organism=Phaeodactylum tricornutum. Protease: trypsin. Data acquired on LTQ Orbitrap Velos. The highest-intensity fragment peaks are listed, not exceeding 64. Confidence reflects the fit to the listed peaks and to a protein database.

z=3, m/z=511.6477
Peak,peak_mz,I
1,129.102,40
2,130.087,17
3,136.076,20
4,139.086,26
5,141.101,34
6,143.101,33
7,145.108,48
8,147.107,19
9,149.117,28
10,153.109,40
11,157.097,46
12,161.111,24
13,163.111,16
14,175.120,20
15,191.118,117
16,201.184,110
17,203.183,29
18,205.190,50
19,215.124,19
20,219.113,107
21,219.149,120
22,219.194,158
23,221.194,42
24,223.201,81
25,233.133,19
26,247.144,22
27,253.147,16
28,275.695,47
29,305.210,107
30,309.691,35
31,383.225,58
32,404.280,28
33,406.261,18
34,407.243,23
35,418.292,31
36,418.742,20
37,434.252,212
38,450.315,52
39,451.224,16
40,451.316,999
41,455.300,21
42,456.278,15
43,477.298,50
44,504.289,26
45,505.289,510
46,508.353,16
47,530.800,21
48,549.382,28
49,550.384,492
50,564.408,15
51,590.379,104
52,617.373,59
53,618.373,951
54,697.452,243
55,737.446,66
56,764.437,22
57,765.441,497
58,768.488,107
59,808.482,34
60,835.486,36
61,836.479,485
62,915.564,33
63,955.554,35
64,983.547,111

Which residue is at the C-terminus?
K, lysine.

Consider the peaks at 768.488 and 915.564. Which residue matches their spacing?
Gap: 147.076 | Match: phenylalanine (F) | Residue mass: 147.068

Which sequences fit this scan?
(+304.21)-EALFAFVK(+304.21), probability 99%

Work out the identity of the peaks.
y1 (451.32); y2 (550.38); y2++ (275.70); y3 (697.45); y4 (768.49); y5 (915.56); b1 (434.25); b2 (505.29); b3 (618.37); b4 (765.44); b5 (836.48); b6 (983.55); a1 (406.26); a2 (477.30); a3 (590.38); a4 (737.45); a5 (808.48); a6 (955.55); int FA-CO (191.12); int FA (219.11); int FV-CO (219.15); int FV (247.14); cleaved tag (305.21)

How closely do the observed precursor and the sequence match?
The calculated m/z equals 511.6481; accordingly, the error equals -0.7 ppm.